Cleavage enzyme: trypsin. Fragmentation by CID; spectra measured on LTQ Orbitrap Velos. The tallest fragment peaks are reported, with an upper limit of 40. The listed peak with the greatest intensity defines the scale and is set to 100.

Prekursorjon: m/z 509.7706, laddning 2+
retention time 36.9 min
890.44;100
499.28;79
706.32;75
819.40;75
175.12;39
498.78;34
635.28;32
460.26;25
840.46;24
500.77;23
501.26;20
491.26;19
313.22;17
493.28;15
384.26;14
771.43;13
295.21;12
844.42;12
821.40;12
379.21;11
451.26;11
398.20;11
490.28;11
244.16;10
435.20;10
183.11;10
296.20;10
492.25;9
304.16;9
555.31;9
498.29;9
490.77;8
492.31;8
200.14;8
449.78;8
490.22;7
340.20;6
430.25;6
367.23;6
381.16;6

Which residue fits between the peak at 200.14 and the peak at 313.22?
Delta = 113.08; match: leucine or isoleucine (L/I) (residue mass 113.08).

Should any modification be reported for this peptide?
Yes. Reportable: deamidation on Q5.

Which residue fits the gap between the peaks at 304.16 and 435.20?
The residue matching the gap of 131.04 is methionine (M), residue mass 131.04.

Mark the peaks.
m/z 175.12: y1
m/z 304.16: y2
m/z 435.20: y3
m/z 635.28: y5
m/z 706.32: y6
m/z 819.40: y7
m/z 890.44: y8
m/z 200.14: b2
m/z 313.22: b3
m/z 384.26: b4
m/z 844.42: b8
m/z 183.11: b2-17
m/z 295.21: b3-18
m/z 296.20: b3-17
m/z 367.23: b4-17
m/z 500.77: parent-18^2
m/z 501.26: parent-17^2

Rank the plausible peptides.
KAIAQ[Deamidated]AMER
Match probability: 95%

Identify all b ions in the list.
b2, b3, b4 and b8.